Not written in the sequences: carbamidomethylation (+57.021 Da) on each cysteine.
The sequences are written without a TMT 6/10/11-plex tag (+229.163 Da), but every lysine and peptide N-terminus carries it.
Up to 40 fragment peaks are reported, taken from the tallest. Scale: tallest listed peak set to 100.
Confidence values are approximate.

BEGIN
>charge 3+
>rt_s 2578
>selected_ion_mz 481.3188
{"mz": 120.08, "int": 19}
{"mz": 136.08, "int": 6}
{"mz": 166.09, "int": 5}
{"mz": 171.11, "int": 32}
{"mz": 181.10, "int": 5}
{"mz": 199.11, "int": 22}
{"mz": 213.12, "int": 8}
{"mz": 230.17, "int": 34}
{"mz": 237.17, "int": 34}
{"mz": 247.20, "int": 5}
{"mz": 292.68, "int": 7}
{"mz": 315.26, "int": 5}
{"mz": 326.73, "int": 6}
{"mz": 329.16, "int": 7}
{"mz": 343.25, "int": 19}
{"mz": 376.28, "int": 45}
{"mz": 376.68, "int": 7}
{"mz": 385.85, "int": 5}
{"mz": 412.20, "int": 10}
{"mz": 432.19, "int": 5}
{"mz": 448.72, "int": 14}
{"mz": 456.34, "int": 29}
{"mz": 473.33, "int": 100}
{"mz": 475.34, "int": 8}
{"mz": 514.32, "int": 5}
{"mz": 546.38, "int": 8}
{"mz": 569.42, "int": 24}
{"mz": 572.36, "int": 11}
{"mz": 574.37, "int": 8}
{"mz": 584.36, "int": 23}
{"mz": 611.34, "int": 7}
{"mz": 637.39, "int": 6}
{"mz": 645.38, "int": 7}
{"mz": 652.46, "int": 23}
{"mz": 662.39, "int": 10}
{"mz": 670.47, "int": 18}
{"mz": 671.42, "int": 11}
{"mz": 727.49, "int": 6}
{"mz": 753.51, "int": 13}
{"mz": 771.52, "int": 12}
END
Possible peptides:
* ILLTTPTPK (prob. 99%)
Molecular formula: C62[13C]8H122N12[15N]2O17
Monoisotopic mass: 1440.9321 Da
Error: +1.7 ppm
Intensity explained: 69%
Backbone bonds with an ion: 8 of 8
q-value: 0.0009
Peptide ends: one end was not made by the enzyme
Order not shown by the fragments: none
Fragment ions: 376.28: y1, 473.33: y2, 237.17: y2^2, 574.37: y3, 671.42: y4, 343.25: b1, 456.34: b2, 569.42: b3, 670.47: b4, 771.52: b5, 652.46: b4-H2O, 753.51: b5-H2O, 315.26: a1, 171.11: internal-TP-CO, 181.10: internal-TP-H2O, 199.11: internal-TP, 230.17: cleaved tag

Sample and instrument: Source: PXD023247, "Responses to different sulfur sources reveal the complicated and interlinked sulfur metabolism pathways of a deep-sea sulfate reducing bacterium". Origin (species): Oceanidesulfovibrio marinus. Sample conditions: run type: fraction series; strain: CS1; material: cells. Digestion of the proteins employed trypsin. Precursors were fragmented using HCD; instrument: Q Exactive Plus.